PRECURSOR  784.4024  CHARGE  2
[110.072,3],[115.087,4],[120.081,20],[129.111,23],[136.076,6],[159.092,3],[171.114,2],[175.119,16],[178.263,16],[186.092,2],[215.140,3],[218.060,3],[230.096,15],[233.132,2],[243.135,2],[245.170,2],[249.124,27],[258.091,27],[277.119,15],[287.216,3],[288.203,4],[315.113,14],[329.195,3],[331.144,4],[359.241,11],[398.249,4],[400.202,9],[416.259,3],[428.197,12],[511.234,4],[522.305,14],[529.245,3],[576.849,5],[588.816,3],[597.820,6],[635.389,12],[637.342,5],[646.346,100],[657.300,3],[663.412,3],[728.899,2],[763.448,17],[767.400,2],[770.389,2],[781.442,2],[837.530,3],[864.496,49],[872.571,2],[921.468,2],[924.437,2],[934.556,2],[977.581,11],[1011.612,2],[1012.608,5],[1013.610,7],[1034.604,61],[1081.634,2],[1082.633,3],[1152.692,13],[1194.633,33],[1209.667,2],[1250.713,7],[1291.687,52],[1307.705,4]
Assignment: FEPC(cam)GLTQLYALR (prob. 99%)
PTMs: carbamidomethylation on C4
Mass error: +2.4 ppm
Share of listed intensity explained: 78%
Bond coverage: 11 of 12
Protein: Glycogen synthase (glgA, Q2K485)
Position in protein: 375-387
Neutral mass: 1566.790 Da
Order taken from the database: F1-E2
Marked peaks:
mz,ion
120.081,imm(F)
136.076,imm(Y)
171.114,int. GL
175.119,y1
215.140,int. LT
218.060,int. C(cam)G
230.096,int. PC(cam)-CO
249.124,a2
258.091,int. PC(cam)
277.119,b2
288.203,y2
315.113,int. PC(cam)G
331.144,int. C(cam)GL
359.241,y3
428.197,int. PC(cam)GL
522.305,y4
529.245,int. PC(cam)GLT
588.816,y10-H2O++
597.820,y10++
635.389,y5
637.342,y11-H2O++
646.346,y11++
657.300,int. PC(cam)GLTQ
763.448,y6
864.496,y7
977.581,y8
1034.604,y9
1194.633,y10
1291.687,y11

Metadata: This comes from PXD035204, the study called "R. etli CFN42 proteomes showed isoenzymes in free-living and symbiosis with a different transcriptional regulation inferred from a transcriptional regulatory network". The sample material stems from Rhizobium etli CFN 42. Sample details: strain: CFN42; material: free-living cells; setting: free-living culture; time: 6 h growth; medium: minimal medium with ammonium chloride and succinate. The digest was prepared with trypsin. The mass spectrometer used was LTQ, with HCD as the fragmentation method.